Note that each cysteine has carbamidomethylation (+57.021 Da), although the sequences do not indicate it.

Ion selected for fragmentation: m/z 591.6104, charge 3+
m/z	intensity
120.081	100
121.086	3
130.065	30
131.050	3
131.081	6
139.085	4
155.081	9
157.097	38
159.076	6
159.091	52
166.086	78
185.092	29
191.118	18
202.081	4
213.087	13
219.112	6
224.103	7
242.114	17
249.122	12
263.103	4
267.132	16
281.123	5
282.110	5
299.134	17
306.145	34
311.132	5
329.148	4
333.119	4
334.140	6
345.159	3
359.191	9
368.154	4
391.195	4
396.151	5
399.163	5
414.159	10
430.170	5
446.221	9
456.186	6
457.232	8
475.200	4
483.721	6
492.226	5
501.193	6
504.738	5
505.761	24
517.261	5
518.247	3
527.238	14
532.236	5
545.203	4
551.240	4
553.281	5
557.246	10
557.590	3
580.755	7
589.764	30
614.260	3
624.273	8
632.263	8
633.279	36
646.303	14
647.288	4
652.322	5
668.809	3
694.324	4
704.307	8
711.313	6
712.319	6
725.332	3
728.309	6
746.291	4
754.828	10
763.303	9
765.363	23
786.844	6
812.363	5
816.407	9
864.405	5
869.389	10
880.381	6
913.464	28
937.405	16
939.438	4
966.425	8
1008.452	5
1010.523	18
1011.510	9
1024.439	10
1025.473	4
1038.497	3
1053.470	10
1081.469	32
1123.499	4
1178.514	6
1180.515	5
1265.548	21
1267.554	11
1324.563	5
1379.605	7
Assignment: AFDPSNMPPGIEASPDK - 99%
Modifications: none; Precursor error: +0.4 ppm; Matched intensity: 30%; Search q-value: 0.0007; Source protein: Catalase (CAT, P04040); Protein positions: 333-349; Protein's organism: Homo sapiens; Precursor neutral mass: 1771.809 Da; Peptide ends: one end was not made by the enzyme; Order taken from the database: A1-F2, P4-N6, G10-I11, P15-K17
What each peak is: y3 at 359.19 | y4 at 446.22 | y5 at 517.26 | y6 at 646.30 | y8 at 816.41 | y9 at 913.46 | y9(2+) at 457.23 | y10 at 1010.52 | y10(2+) at 505.76 | b2 at 219.11 | b3 at 334.14 | b6 at 632.26 | b7 at 763.30 | b6-H2O at 614.26 | b7-NH3 at 746.29 | a2 at 191.12 | a3 at 306.15 | int(PSN-H2O) at 281.12 | int(PSN) at 299.13 | int(DPSN) at 414.16 | imm. F at 120.08 | imm. F+i at 121.09

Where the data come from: The sample was prepared from Homo sapiens. The study compares the secreted proteome of human bone marrow mesenchymal stromal cells with that of leukocyte- and platelet-rich fibrin, an established growth-factor therapy, in the context of wound healing and regeneration. Conditioned media from three donors per group were analysed by label-free quantitative proteomics, with an additional pooled sample per group. Sample details: material: L-PRF conditioned medium; extract: conditioned medium, 3 kDa ultrafiltration. Enzyme: trypsin. Peptides were fragmented with HCD and the spectra were recorded on LTQ Orbitrap Elite.